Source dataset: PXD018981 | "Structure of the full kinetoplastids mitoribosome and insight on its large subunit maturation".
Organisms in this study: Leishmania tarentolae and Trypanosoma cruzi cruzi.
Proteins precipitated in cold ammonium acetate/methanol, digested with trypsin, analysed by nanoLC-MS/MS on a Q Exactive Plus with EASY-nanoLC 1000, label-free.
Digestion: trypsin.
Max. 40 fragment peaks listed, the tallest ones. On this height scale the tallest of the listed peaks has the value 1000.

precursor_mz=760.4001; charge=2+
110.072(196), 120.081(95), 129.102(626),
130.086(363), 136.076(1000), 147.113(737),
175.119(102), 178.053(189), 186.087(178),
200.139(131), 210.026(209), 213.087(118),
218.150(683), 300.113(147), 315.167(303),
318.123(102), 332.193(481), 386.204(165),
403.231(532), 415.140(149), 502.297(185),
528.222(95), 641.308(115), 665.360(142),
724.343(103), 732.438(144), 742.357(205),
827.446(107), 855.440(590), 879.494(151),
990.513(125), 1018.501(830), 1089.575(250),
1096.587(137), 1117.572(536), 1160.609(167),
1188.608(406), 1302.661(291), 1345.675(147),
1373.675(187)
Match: C[Pyro-carbamidomethyl]RDIITLYVANAK (prob. 75%) or anything else (prob. 25%)
Precursor neutral mass: 1518.786 Da
Labelled peaks: 129.102 is y1-H2O | 130.086 is y1-NH3 | 136.076 is immonium Y | 147.113 is y1 | 186.087 is AN internal | 200.139 is y2-H2O | 218.150 is y2 | 300.113 is b2 | 315.167 is y3-NH3 | 332.193 is y3 | 386.204 is y4-NH3 | 403.231 is y4 | 415.140 is b3 | 502.297 is y5 | 528.222 is b4 | 641.308 is b5 | 665.360 is y6 | 724.343 is b6-H2O | 742.357 is b6 | 827.446 is a7 | 855.440 is b7 | 879.494 is y8 | 990.513 is a8 | 1018.501 is b8 | 1089.575 is a9 | 1117.572 is b9 | 1160.609 is a10 | 1188.608 is b10 | 1302.661 is b11